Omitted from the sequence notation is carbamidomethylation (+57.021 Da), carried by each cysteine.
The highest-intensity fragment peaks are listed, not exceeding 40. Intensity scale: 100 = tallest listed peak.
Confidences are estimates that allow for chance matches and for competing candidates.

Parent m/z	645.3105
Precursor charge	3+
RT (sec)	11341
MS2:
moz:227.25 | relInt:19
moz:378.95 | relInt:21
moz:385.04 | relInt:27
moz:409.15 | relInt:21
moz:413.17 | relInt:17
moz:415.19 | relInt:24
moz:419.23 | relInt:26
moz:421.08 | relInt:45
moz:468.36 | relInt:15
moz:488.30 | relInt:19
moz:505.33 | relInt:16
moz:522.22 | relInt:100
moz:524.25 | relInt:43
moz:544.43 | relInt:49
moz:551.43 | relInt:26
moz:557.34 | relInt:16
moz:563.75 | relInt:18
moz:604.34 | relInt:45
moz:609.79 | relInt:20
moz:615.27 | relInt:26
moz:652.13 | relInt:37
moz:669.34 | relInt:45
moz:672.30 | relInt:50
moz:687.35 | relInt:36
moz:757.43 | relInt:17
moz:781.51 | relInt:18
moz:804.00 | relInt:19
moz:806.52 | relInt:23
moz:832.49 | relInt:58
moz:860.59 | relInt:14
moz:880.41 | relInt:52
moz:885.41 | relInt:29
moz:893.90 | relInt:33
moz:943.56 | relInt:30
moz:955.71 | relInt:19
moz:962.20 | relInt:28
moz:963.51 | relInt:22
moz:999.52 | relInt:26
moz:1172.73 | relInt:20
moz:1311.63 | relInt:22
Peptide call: GVCELLSTIEYFTNCK, 90%
PTMs: only the fixed ones; Elemental formula: C84H132N20O28S2; Monoisotopic mass: 1932.8961 Da; Matched intensity: 34%; Cleavages seen: 6 of 15; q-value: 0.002; Neutral mass: 1932.910 Da
Assigned peaks:
421.08,y3
522.22,y4
669.34,y5
672.30,b6
757.43,b13^2+
832.49,y6
860.59,b8
880.41,y14-H2O^2+
885.41,b15-H2O^2+

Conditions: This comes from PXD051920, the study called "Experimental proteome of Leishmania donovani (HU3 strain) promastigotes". The biological source of the sample is Leishmania donovani. The sample: strain: HU3; material: promastigote cells; time: mid-logarithmic growth phase; medium: RPMI with 10% fetal bovine serum and hemin. Peptides were generated by digestion with trypsin. Note that the instrument was LTQ Orbitrap Velos. The fragment scans are low resolution (about ±0.5 m/z).